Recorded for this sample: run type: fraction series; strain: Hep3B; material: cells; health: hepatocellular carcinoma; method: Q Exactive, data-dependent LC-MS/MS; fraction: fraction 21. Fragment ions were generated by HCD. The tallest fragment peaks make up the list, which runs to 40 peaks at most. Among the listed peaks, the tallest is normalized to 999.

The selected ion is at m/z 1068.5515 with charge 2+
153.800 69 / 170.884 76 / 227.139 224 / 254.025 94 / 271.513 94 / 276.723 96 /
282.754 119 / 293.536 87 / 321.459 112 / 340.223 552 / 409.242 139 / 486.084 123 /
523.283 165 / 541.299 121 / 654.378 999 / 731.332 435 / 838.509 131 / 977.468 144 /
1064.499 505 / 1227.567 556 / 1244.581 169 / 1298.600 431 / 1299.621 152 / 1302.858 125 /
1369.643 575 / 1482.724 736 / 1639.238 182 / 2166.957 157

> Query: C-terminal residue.
Arginine, written R.

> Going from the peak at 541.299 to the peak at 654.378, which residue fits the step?
Spacing 113.079 -> leucine or isoleucine (L/I), residue mass 113.084.

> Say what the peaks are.
731.332: y6; 977.468: y8 +FV; 1064.499: y9 +S; 1227.567: y10 +Y; 1298.600: y11 +A; 1369.643: y12 +A; 1482.724: y13 +L; 227.139: b2 +[+42.0106]-AL; 340.223: b3 +L; 541.299: b5 +SN; 654.378: b6 +I; 838.509: b8 +LA; 409.242: b4-H2O; 523.283: b5-H2O

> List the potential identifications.
  [+42.0106]-ALLSNILAAYSFVSENPER (secure, 99%)

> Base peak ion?
The peak at m/z 654.378 is the ion b6, which here means the first 6 residues (ALLSNI), charge 1+.

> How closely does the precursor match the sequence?
We calculate m/z 1068.5522, so the error is -0.7 ppm.

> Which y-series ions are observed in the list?
y6, y8, y9, y10, y11, y12 and y13.